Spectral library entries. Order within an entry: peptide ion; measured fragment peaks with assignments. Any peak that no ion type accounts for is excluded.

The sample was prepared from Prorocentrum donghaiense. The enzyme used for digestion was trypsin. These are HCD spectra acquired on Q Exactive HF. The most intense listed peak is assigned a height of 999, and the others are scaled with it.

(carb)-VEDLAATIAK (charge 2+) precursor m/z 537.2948
#1 931.505 <154> [y9]
#2 913.496 <20> [y9-H2O]
#3 802.465 <189> [y8]
#4 687.441 <112> [y7]
#5 574.354 <246> [y6]
#6 503.318 <142> [y5]
#7 500.235 <36> [b4]
#8 472.239 <26> [a4]
#9 432.279 <101> [y4]
#10 387.148 <124> [b3]
#11 371.193 <28> [DLAA internal]
#12 358.158 <20> [EDL internal]
#13 357.213 <79> [LAAT internal]
#14 340.149 <22> [EDL-H2O internal]
#15 331.235 <110> [y3]
#16 300.153 <24> [DLA internal]
#17 272.124 <57> [b2]
#18 245.076 <92> [ED internal]
#19 244.129 <31> [a2]
#20 229.117 <208> [DL internal]
#21 218.149 <205> [y2]
#22 217.081 <28> [ED-CO internal]
#23 215.138 <69> [TI internal]
#24 201.123 <291> [y2-NH3]
#25 197.127 <21> [TI-H2O internal]
#26 187.144 <22> [TI-CO internal]
#27 185.128 <67> [LA internal]
#28 157.133 <173> [LA-CO internal]
#29 147.112 <225> [y1]
#30 143.081 <639> [b1]
#31 130.086 <131> [y1-NH3]
#32 129.102 <469> [y1-H2O]
#33 115.087 <999> [a1]
#34 102.055 <119> [imm E]
Conf.: fairly high, 90%

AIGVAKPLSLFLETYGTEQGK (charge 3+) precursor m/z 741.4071
#1 1125.532 <88> [y10]
#2 1107.533 <21> [y10-H2O]
#3 1097.665 <170> [b11]
#4 1012.454 <157> [y9]
#5 994.439 <87> [y9-H2O]
#6 950.602 <257> [b10]
#7 932.588 <30> [b10-H2O]
#8 883.409 <243> [y8]
#9 837.513 <104> [b9]
#10 819.513 <32> [b9-H2O]
#11 782.367 <269> [y7]
#12 619.303 <364> [y6]
#13 601.291 <39> [y6-H2O]
#14 562.284 <67> [y5]
#15 558.327 <23> [PLSLF internal]
#16 540.351 <27> [b6]
#17 461.234 <82> [y4]
#18 443.221 <40> [y4-H2O]
#19 412.254 <36> [b5]
#20 344.181 <23> [LET internal]
#21 341.218 <57> [b4]
#22 332.191 <141> [y3]
#23 326.171 <24> [LET-H2O internal]
#24 315.165 <102> [y3-NH3]
#25 314.179 <85> [y3-H2O]
#26 313.222 <94> [a4]
#27 298.174 <32> [PLS internal]
#28 261.158 <91> [LF internal]
#29 243.134 <105> [LE internal]
#30 242.149 <124> [b3]
#31 233.163 <133> [LF-CO internal]
#32 228.132 <22> [GVA internal]
#33 215.139 <21> [LE-CO internal]
#34 211.142 <19> [PL internal]
#35 204.134 <131> [y2]
#36 201.122 <17> [LS internal]
#37 200.139 <111> [AK internal]
#38 185.128 <227> [b2]
#39 183.149 <31> [PL-CO internal]
#40 159.077 <24> [GT internal]
#41 157.133 <607> [a2]
#42 147.112 <25> [y1]
#43 136.075 <178> [imm Y]
#44 130.086 <29> [y1-NH3]
#45 129.102 <472> [y1-H2O]
#46 120.081 <999> [imm F]
#47 102.055 <23> [imm E]
Conf.: high, 99%